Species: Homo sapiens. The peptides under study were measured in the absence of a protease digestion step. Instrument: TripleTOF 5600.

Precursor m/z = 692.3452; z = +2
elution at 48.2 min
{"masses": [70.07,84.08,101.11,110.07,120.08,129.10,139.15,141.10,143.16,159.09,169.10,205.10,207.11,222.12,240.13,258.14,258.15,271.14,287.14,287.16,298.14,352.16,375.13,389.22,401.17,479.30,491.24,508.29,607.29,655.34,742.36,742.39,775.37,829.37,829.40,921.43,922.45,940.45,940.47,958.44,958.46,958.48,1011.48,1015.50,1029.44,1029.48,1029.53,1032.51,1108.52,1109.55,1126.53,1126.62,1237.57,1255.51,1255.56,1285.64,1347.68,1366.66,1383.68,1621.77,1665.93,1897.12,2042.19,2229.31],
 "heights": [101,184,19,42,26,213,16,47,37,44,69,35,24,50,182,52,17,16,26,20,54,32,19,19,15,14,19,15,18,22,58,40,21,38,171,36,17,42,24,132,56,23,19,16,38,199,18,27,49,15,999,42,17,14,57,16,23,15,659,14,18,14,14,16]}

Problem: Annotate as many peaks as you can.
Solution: 205.10: y1, 352.16: y2, 655.34: y4, 742.36: y5, 829.40: y6, 958.44: y7, 1029.48: y8, 1126.53: y9, 1255.56: y10, 258.14: b2, 1032.51: b9, 491.24: y3-NH3, 940.45: y7-H2O, 1011.48: y8-H2O, 1108.52: y9-H2O, 1237.57: y10-H2O, 240.13: b2-H2O, 1015.50: b9-NH3, 101.11: a1, 141.10: int. PA-CO, 169.10: int. PA, 298.14: int. EPA, 120.08: imm F, 159.09: imm W

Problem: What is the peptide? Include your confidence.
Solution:
1. KEPAESSFRFW, probability 99%

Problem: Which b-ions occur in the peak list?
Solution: b2 and b9.

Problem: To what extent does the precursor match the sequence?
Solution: m/z (calc) = 692.3382; error = +10.1 ppm.

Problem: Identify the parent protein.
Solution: Short transient receptor potential channel 4-associated protein (TRPC4AP, Q8TEL6), residues 524 to 534.

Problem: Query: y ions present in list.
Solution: y1, y2, y4, y5, y6, y7, y8, y9 and y10.